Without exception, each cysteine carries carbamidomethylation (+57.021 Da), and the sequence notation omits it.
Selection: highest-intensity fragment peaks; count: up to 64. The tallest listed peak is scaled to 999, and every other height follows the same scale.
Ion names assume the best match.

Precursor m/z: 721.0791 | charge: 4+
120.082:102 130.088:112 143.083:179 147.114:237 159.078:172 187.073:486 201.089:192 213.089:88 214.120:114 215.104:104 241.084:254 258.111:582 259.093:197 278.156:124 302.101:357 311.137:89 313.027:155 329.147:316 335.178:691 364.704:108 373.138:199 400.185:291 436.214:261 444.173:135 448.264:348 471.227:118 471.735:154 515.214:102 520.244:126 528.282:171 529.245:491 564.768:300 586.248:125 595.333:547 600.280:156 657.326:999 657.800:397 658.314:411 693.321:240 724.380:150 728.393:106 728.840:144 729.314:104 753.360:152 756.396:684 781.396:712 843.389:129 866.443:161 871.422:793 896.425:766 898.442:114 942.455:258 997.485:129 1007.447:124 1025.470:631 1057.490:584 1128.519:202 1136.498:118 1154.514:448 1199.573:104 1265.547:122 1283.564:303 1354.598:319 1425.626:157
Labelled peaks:
y1 147.114
y2 278.156
y3 335.178
y4 448.264
y5 595.333
y6 724.380
y7 781.396
y8 896.425
y9 1025.470
y10 1154.514
y11 1283.564
y12 1354.598
y13 1425.626
b4 528.282
b5 657.326
b6 756.396
b7 871.422
b7++ 436.214
b8 942.455
b8++ 471.735
b9 1057.490
b9++ 529.245
b10 1128.519
b10++ 564.768
b11 1199.573
b11++ 600.280
b12++ 657.800
b13++ 693.321
b14++ 728.840
y1-NH3 130.088
y10-H2O 1136.498
y11-H2O 1265.547
b9-H2O++ 520.244
internal-AA 143.083
internal-DA-CO 159.078
internal-DA 187.073
internal-AE 201.089
internal-AAA 214.120
internal-VD 215.104
internal-EE-H2O 241.084
internal-ADA 258.111
internal-EE 259.093
internal-DAD 302.101
internal-ADAA 329.147
internal-DADA 373.138
immonium F 120.082
Candidate sequences:
1. LREEEVDADAADAAAAEEEDGEFLGMK - almost certain
Modified residues: none
Formula: C119H185N31O50S
Calculated mass: 2880.2607 Da
Share of listed intensity explained: 85%
Protein's organism: Homo sapiens
Neutral mass: 2880.287 Da

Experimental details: Sample species: Homo sapiens. The enzyme used for digestion was trypsin. Fragmentation used: HCD.